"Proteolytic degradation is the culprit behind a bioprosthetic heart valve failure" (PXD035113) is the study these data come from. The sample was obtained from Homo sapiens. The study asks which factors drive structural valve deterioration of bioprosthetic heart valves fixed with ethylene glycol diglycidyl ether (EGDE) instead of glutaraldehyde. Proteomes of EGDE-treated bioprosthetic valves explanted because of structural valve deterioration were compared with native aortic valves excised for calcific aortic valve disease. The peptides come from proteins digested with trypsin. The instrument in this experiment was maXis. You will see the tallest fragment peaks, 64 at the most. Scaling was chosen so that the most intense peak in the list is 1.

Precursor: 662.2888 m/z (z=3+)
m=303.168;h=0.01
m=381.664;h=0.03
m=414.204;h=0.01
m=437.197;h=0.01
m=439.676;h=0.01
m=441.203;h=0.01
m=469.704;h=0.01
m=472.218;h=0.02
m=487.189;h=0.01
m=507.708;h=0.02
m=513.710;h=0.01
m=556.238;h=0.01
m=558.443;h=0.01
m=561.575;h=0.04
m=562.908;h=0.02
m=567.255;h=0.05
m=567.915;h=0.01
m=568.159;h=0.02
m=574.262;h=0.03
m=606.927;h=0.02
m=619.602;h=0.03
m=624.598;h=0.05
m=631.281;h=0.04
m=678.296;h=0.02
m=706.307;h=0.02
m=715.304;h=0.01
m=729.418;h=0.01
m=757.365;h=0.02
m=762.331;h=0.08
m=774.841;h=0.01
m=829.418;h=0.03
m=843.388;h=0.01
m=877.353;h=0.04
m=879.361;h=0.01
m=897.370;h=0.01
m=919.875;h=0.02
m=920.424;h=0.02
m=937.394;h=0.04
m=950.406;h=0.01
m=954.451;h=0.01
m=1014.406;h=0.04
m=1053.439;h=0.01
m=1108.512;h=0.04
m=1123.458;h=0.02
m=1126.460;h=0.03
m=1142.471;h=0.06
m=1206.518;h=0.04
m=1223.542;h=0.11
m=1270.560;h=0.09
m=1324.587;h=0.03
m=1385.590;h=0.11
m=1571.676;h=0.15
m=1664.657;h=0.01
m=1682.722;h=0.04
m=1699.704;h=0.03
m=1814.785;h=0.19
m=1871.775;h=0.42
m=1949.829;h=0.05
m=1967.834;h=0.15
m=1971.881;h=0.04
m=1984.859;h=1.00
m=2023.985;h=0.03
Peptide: IGDQWDKQHDMGHMMR, probability 0.99
Chemical formula: C82H125N27O25S3; Error: -2.8 ppm; Bonds covered: 13 of 15; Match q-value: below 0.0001; Protein's organism: Homo sapiens; Order not shown by the fragments: M14-R16
Fragment annotation: [(1984.859, "prec"), (1871.775, "y(15)"), (1814.785, "y(14)"), (1571.676, "y(12)"), (1223.542, "b(10)"), (1385.590, "y(11)"), (1270.560, "y(10)"), (762.331, "y(6)"), (1142.471, "y(9)"), (624.598, "y(15)+++"), (631.281, "y(5)"), (1206.518, "b(10)-NH3"), (1108.512, "b(9)"), (1014.406, "y(8)"), (1682.722, "y(13)-NH3"), (877.353, "y(7)"), (574.262, "y(4)"), (1699.704, "y(13)"), (381.664, "y(6)++"), (706.307, "b(12)++"), (507.708, "y(8)++"), (774.841, "b(13)++"), (897.370, "b(15)-NH3++"), (715.304, "b(6)"), (437.197, "y(3)"), (414.204, "b(4)"), (843.388, "b(7)")]